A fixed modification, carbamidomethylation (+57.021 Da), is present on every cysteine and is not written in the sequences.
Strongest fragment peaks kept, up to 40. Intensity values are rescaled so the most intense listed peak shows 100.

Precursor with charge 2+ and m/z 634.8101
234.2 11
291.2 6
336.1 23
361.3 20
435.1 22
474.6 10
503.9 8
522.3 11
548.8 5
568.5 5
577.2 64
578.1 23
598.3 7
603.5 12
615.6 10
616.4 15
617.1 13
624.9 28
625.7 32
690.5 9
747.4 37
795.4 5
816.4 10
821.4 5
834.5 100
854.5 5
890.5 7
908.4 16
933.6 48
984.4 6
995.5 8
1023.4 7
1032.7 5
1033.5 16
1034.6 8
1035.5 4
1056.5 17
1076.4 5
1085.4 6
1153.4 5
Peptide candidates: {"DGYVSGSEISVR": 0.99}
Theoretical neutral mass: 1267.6044 Da; Precursor mass error: +0.9 ppm; Explained intensity: 68%; Backbone bonds with an ion: 10 of 11; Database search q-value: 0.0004; Protein: Nucleoporin NUP159 (NUP159, P40477); Residues: 936-947; Residues the ladder does not order: V11-R12
Fragment ions:
- y8, 834.5
- y11(2+), 577.2
- y9, 933.6
- y7, 747.4
- prec-H2O(2+), 625.7
- b3, 336.1
- b4, 435.1
- y3, 361.3
- b9, 908.4
- y5, 603.5
- b5, 522.3
- y4, 474.6
- y8-H2O, 816.4
- y6, 690.5
- b10, 995.5
- b9-H2O, 890.5
- y11-H2O(2+), 568.5
- y10(2+), 548.8
- b8, 795.4

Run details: The specimen is from Saccharomyces cerevisiae. Conditions of this sample: material: mother cells; treatment: alpha-factor synchronization; time: one cell cycle after G1 release; fraction: fraction 2. enzyme=trypsin. Instrument used: LTQ Orbitrap. Fragment tolerance: 0.5 m/z.